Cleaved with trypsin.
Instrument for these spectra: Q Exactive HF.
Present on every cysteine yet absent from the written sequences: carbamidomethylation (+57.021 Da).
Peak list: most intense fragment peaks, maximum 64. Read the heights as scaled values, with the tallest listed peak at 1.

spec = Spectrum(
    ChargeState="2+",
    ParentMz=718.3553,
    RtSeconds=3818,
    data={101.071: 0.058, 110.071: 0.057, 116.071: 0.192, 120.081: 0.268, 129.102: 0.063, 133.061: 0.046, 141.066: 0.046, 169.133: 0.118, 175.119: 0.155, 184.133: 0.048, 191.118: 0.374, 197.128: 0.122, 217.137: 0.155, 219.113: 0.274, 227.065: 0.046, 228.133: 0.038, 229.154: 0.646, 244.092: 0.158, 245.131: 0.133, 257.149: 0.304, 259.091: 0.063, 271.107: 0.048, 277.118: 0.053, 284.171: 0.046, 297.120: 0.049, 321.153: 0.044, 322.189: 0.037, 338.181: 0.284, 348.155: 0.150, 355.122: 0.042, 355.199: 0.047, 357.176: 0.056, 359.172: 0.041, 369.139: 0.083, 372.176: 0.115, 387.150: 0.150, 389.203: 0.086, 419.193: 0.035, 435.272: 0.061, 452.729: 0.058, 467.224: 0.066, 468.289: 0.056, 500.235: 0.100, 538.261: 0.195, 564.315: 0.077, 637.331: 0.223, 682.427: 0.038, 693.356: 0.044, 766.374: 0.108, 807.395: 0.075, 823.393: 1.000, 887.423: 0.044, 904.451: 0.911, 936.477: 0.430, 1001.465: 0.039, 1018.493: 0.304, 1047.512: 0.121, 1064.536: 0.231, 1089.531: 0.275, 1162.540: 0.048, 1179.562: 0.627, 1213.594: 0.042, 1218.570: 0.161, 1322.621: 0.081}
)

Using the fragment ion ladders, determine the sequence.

With a charge of 2+, the precursor at m/z 718.3553 amounts to 1434.696 Da as a neutral molecule.

y ions, from the C-terminus, starting at water plus a proton (19.018):
y1 175.119: +156.101 = R
y2 338.181: +163.062 = Y
y3 467.224: +129.043 = E
y4 538.261: +71.037 = A
y5 637.331: +99.070 = V
y6 766.374: +129.043 = E
y7 823.393: +57.019 = G
y8 936.477: +113.084 = L/I
y9 1064.536: +128.059 = Q
y10 1179.562: +115.026 = D
y11 1322.621: +143.059 = E(+14.02)
From the last y ion to the whole peptide (MH+): 113.08 = L/I

Series: b; read from: N-terminus; start: a proton (1.007):
b2 257.149: +256.142 = a mass that would fit K + Q
b3 372.176: +115.027 = D
b4 500.235: +128.059 = Q

The spectrum matches IE(me)DQLGEVAEYR, whose calculated mass is 1434.699 Da. Telling L from I takes more than these masses.

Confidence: 90%
Annotated peaks: {"y7": 823.39, "a2": 229.15, "y10": 1179.56, "y8": 936.48, "b2": 257.15, "y2": 338.18, "y9": 1064.54, "y5": 637.33, "y4": 538.26, "internal-DQ": 244.09, "y1": 175.12, "internal-E(me)DQ": 387.15, "y9-NH3": 1047.51, "b3": 372.18, "y6": 766.37, "b4": 500.24, "internal-E(me)DQ-H2O": 369.14, "y11": 1322.62, "y3": 467.22, "internal-E(me)D": 259.09, "imm(Q)": 101.07, "internal-DQL": 357.18, "y10-NH3": 1162.54, "y2-NH3": 321.15}